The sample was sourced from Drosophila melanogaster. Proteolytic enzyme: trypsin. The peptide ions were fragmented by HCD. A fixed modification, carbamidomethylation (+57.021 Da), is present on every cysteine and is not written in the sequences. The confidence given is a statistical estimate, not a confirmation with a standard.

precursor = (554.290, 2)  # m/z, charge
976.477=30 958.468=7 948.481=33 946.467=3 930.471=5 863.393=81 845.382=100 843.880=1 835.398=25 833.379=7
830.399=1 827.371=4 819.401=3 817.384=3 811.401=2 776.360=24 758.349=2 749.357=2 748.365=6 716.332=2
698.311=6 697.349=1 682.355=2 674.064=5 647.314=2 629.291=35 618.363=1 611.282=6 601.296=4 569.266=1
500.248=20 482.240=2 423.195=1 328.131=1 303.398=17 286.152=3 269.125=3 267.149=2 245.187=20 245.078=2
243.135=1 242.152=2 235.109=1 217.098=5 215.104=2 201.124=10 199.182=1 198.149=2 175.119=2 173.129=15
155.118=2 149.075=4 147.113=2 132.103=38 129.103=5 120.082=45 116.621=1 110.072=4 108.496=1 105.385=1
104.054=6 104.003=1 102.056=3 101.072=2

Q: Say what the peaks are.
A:
132.10  y1 +L
245.19  y2 +L
286.15  b2 +ER
500.25  b4 +VD
629.29  b5 +E
776.36  b6 +F
863.39  b7 +S
976.48  b8 +L
269.13  b2-NH3
482.24  b4-H2O
611.28  b5-H2O
758.35  b6-H2O
845.38  b7-H2O
423.20  b7-H2O++
958.47  b8-H2O
102.06  a1
601.30  a5
748.37  a6
835.40  a7
948.48  a8
173.13  int SL-CO
201.12  int SL
215.10  int VD
217.10  int FS-H2O
235.11  int FS
245.08  int DE
120.08  immonium F

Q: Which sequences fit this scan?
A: ERVDEFSLL, 99%

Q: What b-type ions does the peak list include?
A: b2, b4, b5, b6, b7 and b8.

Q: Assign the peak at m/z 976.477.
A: m/z 976.477, ion b8, the first 8 residues (ERVDEFSL), charge 1+.

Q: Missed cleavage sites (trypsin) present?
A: Yes, 1; the enzyme did not cut after R2.